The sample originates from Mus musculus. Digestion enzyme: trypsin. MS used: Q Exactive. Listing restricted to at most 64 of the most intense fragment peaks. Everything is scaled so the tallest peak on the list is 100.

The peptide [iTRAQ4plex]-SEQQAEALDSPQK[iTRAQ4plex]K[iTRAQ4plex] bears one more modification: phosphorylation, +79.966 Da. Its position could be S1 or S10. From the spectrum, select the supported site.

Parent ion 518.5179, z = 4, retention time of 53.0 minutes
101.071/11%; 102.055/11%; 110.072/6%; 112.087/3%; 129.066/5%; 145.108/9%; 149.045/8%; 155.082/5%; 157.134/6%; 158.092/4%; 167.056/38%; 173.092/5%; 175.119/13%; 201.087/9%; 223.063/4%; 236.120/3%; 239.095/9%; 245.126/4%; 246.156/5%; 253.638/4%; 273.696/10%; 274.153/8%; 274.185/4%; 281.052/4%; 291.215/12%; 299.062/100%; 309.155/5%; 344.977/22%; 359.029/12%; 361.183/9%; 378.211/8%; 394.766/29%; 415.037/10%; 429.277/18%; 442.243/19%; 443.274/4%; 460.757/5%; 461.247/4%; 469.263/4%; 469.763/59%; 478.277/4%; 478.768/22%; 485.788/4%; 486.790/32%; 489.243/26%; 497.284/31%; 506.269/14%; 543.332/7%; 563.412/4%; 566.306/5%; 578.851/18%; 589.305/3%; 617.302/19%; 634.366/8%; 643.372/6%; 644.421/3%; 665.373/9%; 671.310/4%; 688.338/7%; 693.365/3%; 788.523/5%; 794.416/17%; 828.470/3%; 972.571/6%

Ion(s) b2 at 361.183, b3 at 489.243 and b4 at 617.302: match for S10, no match for S1. So it is S10: [iTRAQ4plex]-SEQQAEALDS[Phospho]PQK[iTRAQ4plex]K[iTRAQ4plex].

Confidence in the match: high, 99%
Peak labels: y6-H3PO4 2+ = 486.790; y4 2+ = 394.766; b3 = 489.243; b4 = 617.302; y8-H3PO4 2+ = 578.851; y5-H3PO4 2+ = 429.277; y1 = 291.215; imm E = 102.055; imm Q = 101.071; y2-NH3 2+ = 273.696; tag ion = 145.108; b2 = 361.183; y7-H3PO4 2+ = 543.332; b5 = 688.338; y6-H3PO4 = 972.571; y9-H3PO4 2+ = 643.372; y4 = 788.523; a3 = 461.247; y2 = 563.412; y5-H2O 2+ = 469.263; b5-NH3 = 671.310; y1-NH3 = 274.185; a4 = 589.305